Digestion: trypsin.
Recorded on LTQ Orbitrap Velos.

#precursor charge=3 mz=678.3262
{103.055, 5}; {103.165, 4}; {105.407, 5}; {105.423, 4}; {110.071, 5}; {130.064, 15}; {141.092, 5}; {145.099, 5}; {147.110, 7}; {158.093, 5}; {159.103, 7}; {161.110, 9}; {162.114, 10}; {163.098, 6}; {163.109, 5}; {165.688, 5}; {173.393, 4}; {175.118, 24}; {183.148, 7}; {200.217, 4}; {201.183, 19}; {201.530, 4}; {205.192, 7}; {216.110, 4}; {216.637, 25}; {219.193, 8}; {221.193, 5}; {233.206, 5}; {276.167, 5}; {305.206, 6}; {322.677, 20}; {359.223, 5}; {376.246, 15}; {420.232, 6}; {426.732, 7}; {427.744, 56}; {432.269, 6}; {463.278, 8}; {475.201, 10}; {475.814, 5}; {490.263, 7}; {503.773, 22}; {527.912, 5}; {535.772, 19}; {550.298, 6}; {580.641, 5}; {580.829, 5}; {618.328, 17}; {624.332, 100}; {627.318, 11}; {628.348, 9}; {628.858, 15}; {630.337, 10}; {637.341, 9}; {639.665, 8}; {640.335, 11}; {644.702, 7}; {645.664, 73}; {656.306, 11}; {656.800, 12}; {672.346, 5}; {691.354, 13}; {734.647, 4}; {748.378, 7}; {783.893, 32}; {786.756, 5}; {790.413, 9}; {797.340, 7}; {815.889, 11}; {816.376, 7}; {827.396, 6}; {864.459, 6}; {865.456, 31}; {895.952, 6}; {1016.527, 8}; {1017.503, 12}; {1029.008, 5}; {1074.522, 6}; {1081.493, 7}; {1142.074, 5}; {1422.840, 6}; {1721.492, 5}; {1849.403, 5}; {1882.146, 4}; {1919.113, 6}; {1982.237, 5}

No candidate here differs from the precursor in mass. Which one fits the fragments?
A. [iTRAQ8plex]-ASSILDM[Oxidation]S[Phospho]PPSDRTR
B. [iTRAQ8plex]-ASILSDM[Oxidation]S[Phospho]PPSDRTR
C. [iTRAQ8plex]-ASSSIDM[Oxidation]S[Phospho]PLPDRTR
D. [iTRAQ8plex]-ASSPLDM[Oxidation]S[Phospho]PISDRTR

Option C.

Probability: 0.99
Annotation: 158.093 y1-NH3, 175.118 y1, 216.637 y3++, 276.167 y2, 322.677 y5++, 376.246 b1, 427.744 y7++, 432.269 y3, 463.278 b2, 535.772 y9-H3PO4++, 627.318 y5-NH3, 637.341 b4, 645.664 prec-H3PO4+++, 865.456 b6, 1081.493 b8-H3PO4